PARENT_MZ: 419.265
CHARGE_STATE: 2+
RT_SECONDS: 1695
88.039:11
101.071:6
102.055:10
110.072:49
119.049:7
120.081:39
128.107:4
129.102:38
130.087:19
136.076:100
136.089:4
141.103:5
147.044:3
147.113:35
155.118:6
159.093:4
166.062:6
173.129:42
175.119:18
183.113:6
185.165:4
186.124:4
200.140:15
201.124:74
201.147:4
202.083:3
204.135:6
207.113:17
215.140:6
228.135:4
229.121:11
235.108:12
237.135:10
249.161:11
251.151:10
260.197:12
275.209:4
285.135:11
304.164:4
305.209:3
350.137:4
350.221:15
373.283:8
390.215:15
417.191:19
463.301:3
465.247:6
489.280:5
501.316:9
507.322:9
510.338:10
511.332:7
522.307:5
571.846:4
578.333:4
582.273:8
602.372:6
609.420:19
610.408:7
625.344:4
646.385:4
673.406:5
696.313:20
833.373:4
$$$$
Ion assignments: 147.113 [y(1)+] | 260.197 [y(2)+] | 373.283 [y(3)+] | 510.338 [y(4)+] | 609.420 [y(5)+] | 305.209 [y(5)++] | 229.121 [b(2)+] | 465.247 [b(4)+] | 578.333 [b(5)+] | 129.102 [y(1)-H2O+] | 130.087 [y(1)-NH3+] | 673.406 [b(6)-H2O+] | 88.039 [a(1)+] | 201.124 [a(2)+] | 350.221 [internal-IVH] | 110.072 [imm(H)]
Interpretation: DIVHLLK (98%)
Modified residues: none
Share of listed intensity explained: 38%
Backbone bonds with an ion: 5 of 6
Precursor neutral mass: 836.515 Da
Order taken from the database: D1-I2

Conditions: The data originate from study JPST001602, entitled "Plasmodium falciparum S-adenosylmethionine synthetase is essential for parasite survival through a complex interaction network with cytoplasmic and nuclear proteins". The sample: organism: Plasmodium falciparum; strain: NF54; extract: streptavidin pull-down of biotinylated proteins; method: nanoLC-MS/MS Orbitrap Exploris 480 DDA positive mode. The proteins underwent trypsin digestion. Note that fragmentation was by HCD.